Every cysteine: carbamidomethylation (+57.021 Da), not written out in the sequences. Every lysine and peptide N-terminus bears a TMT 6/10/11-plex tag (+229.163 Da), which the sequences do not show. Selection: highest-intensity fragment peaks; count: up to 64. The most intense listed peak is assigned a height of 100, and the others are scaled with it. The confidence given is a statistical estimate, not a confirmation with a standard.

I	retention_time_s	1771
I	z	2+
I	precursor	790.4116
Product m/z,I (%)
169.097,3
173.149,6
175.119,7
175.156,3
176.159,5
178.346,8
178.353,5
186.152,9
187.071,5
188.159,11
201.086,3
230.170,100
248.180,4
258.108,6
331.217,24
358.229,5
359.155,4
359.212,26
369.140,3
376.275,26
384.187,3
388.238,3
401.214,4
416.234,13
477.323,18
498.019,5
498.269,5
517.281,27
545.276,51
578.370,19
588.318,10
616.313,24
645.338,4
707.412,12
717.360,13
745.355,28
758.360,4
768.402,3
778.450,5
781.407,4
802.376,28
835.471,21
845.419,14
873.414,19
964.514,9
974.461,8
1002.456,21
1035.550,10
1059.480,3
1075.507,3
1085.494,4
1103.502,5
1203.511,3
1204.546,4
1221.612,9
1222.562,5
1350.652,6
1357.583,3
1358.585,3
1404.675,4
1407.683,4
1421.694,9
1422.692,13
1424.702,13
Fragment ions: 376.28 y1; 477.32 y2; 578.37 y3; 707.41 y4; 778.45 y5; 835.47 y6; 964.51 y7; 1035.55 y8; 1221.61 y10; 359.21 b1; 416.23 b2; 545.28 b3; 616.31 b4; 745.36 b5; 802.38 b6; 873.41 b7; 1002.46 b8; 1103.50 b9; 1204.55 b10; 1085.49 b9-H2O; 331.22 a1; 388.24 a2; 517.28 a3; 588.32 a4; 717.36 a5; 845.42 a7; 974.46 a8; 1075.51 a9; 781.41 prec-H2O++; 187.07 int GE; 201.09 int EA; 258.11 int GEA; 359.16 int GAET; 230.17 tag ion
Peptide call: EGEAEGAETTK
Probability correct: 0.99
Other candidates: none
Modified residues: only the fixed ones | Molecular formula: C60[13C]8H112N14[15N]2O26 | Precursor error: -3.6 ppm | Bond coverage: 10 of 10 | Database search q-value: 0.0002 | From protein: Serine/threonine-protein kinase Chk2 (CHEK2, O96017) | Organism: Homo sapiens | Precursor neutral mass: 1578.809 Da

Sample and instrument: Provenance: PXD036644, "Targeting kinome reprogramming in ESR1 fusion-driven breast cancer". The study covers Homo sapiens and Mus musculus. The study profiles proteome, phosphoproteome and enriched kinome of estrogen receptor-positive breast cancer patient-derived xenograft tumors, including ESR1 fusion-driven models, to find kinase reprogramming that could be targeted. Tumors were compared in multiplexed TMT experiments with deep fractionation and by targeted kinobead assays. Sample details: material: patient-derived xenograft tumor; clinical group: ER-positive breast cancer; fraction: 04. Protease: trypsin. Fragmentation by HCD; spectra measured on LTQ Orbitrap.